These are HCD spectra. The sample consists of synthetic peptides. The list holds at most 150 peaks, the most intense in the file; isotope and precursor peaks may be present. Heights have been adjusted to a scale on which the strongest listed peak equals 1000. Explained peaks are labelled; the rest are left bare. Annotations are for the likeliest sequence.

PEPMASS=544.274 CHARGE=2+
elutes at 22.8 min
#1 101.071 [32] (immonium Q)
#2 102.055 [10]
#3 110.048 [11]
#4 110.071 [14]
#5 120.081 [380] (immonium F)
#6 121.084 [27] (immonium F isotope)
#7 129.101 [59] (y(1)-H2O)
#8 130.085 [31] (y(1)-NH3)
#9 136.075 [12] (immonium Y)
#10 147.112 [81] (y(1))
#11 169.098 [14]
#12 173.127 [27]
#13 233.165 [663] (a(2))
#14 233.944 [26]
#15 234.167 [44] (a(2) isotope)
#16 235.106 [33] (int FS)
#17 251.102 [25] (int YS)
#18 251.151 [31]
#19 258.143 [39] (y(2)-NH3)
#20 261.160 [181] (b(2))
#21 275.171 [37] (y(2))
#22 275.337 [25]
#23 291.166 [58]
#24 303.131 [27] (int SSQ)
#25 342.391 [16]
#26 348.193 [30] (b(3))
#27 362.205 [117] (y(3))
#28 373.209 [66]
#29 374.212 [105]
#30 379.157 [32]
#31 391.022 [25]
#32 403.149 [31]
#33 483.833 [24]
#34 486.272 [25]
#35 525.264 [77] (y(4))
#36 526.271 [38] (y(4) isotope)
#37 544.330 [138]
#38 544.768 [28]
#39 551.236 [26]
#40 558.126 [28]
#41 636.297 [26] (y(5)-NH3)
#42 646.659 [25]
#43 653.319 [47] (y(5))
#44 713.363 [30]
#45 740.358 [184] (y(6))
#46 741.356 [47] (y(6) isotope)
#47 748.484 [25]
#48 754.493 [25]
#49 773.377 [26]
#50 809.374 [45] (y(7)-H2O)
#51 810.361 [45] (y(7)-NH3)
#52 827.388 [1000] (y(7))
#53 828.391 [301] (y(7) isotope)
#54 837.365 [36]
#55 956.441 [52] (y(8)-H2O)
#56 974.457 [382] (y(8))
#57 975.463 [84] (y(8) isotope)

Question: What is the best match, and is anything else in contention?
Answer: IFSSQYSQK
Match confidence: secure, 99%

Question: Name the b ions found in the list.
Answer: b2 and b3.

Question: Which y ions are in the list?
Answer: y1, y2, y3, y4, y5, y6, y7 and y8.